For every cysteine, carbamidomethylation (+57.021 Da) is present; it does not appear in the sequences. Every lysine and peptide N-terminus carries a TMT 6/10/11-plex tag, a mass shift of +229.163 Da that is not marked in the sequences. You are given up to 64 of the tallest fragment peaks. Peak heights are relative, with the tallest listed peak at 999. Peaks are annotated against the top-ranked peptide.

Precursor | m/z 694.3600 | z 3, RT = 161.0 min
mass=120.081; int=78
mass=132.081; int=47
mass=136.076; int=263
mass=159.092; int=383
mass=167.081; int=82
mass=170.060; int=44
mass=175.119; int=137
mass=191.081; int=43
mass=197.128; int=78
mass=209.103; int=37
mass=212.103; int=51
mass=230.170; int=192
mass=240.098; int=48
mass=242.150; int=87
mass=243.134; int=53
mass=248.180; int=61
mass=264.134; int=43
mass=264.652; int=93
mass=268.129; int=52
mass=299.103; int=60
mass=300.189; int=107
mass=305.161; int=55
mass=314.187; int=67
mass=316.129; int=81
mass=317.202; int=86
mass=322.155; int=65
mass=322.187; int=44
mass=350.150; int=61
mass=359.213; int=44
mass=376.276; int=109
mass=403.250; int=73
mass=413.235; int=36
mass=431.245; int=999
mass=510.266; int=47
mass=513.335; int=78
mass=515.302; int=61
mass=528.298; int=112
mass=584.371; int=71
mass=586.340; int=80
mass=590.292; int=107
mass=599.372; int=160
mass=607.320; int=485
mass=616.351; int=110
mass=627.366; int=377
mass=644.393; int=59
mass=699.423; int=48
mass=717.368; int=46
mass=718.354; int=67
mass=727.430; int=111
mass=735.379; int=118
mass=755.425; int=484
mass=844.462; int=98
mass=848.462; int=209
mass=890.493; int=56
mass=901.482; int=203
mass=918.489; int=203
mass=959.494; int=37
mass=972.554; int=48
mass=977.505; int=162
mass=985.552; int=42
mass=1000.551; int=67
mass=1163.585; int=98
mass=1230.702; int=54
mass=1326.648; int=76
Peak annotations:
  175.119 y_1 +R
  322.187 y_2 +F
  510.266 y_4 +ST
  607.320 y_5 +P
  735.379 y_6 +Q
  848.462 y_7 +I
  977.505 y_8 +E
  1163.585 y_9 +W
  1326.648 y_10 +Y
  317.202 b_1 +S
  431.245 b_2 +N
  528.298 b_3 +P
  627.366 b_4 +V
  755.425 b_5 +Q
  918.489 b_6 +Y
  305.161 y_2-17
  590.292 y_5-17
  717.368 y_6-18
  718.354 y_6-17
  959.494 y_8-18
  413.235 b_2-18
  403.250 a_2
  599.372 a_4
  727.430 a_5
  890.493 a_6
  197.128 internal PV
  212.103 internal NP
  242.150 internal IQ
  243.134 internal EI
  316.129 internal WE
  322.155 internal YW-28
  350.150 internal YW
  120.081 immonium F
  136.076 immonium Y
  159.092 immonium W
  230.170 tag ion
Interpretation: SNPVQYWEIQPSTFR
Assignment confidence: 99%
Not ruled out: none
Modifications: only the fixed ones; Formula: C93[13C]4H142N23[15N]O27; Calculated mass: 2080.0581 Da; Share of listed intensity explained: 75%; Cleavages seen: 13 of 14; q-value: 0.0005; Protein match: Decorin (DCN, P07585); Species: Homo sapiens; Order not fixed by the main ion series: S12-T13

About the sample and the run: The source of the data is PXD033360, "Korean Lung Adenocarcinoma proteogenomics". The specimen is from Homo sapiens. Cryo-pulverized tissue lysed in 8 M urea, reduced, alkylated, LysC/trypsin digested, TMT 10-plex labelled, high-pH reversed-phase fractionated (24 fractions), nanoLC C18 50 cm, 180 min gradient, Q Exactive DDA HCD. The sample: material: lung tissue; clinical group: never-smoker lung adenocarcinoma without EGFR or ALK alteration; extract: tryptic peptides, high-pH reversed-phase fraction, global proteome; fraction: 22. Peptides were produced with trypsin as the protease. Tandem mass spectra were obtained on Q Exactive by means of HCD fragmentation.